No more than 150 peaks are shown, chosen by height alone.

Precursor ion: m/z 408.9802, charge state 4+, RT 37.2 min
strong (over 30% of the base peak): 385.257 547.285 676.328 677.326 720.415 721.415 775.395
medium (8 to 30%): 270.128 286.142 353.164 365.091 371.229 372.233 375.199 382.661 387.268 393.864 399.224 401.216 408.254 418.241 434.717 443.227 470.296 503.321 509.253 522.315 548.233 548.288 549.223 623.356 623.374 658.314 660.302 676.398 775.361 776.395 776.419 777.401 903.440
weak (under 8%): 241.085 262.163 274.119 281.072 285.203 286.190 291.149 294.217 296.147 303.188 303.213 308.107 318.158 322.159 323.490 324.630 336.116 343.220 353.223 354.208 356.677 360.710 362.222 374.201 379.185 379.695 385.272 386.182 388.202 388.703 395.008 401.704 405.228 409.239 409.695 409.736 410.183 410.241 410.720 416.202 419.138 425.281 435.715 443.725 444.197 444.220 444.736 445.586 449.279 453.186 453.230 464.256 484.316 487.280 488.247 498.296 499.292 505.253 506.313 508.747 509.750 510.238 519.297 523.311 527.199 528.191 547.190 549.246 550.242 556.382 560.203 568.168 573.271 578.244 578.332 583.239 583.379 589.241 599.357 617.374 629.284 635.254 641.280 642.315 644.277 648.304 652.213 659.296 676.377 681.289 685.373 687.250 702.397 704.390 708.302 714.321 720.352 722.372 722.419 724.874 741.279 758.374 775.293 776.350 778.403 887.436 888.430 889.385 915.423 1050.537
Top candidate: LKELVFQVEEDRK [secure, 99%]
Formula: C73H121N19O23 | Calculated mass: 1631.8883 Da | Mass error: +2.1 ppm | Matched intensity: 35% | Measured neutral mass: 1631.892 Da | Order not shown by the fragments: L1-E3, F6-Q7, R12-K13
Matched peaks: y(2)-H2O+ 285.203; y(2)-NH3+ 286.190; y(2)+ 303.213; b(3)-H2O+ 353.223; b(3)-NH3+ 354.208; b(3)+ 371.229; b(3)+ 13C 372.233; y(6)-NH3++ 379.695; y(6)++ 388.202; y(6)++ 13C 388.703; y(3)-NH3+ 401.216; y(3)+ 418.241; y(7)-H2O++ 443.227; y(7)-H2O++ 13C 443.725; internal-KELV 470.296; b(4)+ 484.316; y(4)+ 547.285; y(4)+ 13C 548.288; b(5)+ 583.379; y(5)-H2O+ 658.314; y(5)-NH3+ 659.296; y(5)+ 676.328; y(5)+ 13C 677.326; y(6)-NH3+ 758.374; y(6)+ 775.395; y(6)+ 13C 776.395; y(6)+ 13C2 777.401; y(6)+ 13C3 778.403; y(8)+ 1050.537

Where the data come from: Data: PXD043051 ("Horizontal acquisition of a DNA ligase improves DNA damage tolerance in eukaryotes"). Derived from Adineta vaga. Sample conditions: material: whole animal soluble protein extract. Cleavage enzyme: trypsin. Acquisition was done on timsTOF Pro.